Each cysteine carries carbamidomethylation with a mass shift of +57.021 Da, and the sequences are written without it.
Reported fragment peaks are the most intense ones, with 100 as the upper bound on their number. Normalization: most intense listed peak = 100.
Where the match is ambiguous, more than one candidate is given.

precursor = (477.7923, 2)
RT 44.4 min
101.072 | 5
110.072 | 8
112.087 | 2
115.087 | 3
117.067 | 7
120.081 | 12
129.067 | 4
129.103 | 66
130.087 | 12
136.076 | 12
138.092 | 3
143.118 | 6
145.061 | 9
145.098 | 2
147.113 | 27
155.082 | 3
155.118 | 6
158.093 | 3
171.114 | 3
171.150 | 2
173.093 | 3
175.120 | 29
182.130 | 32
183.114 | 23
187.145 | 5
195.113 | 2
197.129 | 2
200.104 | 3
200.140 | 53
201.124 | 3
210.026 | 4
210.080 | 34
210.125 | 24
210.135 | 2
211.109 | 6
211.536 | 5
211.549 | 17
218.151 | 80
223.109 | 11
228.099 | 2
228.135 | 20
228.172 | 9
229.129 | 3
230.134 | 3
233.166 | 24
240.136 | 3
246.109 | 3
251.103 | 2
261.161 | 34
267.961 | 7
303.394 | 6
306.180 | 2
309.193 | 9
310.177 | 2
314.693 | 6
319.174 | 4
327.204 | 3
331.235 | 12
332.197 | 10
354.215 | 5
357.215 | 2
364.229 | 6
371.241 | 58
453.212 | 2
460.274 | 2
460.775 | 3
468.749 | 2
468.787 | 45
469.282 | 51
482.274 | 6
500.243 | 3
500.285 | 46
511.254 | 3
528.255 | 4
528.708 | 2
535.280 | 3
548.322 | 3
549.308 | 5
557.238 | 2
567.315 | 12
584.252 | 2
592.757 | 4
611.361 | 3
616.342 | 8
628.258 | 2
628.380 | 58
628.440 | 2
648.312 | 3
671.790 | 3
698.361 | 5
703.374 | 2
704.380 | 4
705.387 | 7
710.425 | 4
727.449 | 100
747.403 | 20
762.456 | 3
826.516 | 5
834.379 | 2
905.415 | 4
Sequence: QVVKEPVR, probability 0.99
Molecular formula: C42H75N13O12
Calculated monoisotopic mass: 953.5658 Da
Intensity explained: 49%
Cleavages seen: 6 of 7
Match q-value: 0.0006
Order not fixed by the main ion series: P6-V7
Peak assignments: 101.072 = a1; 112.087 = Imm-R-NH3; 158.093 = y1-NH3; 175.120 = y1; 197.129 = internal PV; 200.140 = a2; 210.125 = b2-H2O; 211.109 = b2-NH3; 228.135 = b2; 228.172 = internal VK; 306.180 = y5-NH3++; 309.193 = b3-H2O; 310.177 = b3-NH3; 314.693 = y5++; 327.204 = b3; 332.197 = b6-H2O++; 354.215 = y3-NH3; 357.215 = internal VKE; 364.229 = y6++; 371.241 = y3; 468.787 = precursor-H2O++; 469.282 = precursor-NH3++; 482.274 = y4-H2O; 500.285 = y4; 567.315 = b5-NH3; 628.380 = y5; 710.425 = y6-NH3; 727.449 = y6; 762.456 = b7-H2O; 826.516 = y7

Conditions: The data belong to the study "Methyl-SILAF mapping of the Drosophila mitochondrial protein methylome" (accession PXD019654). Sample source (organism): Drosophila melanogaster. The enzyme used for digestion was trypsin. Which fragmentation method? HCD.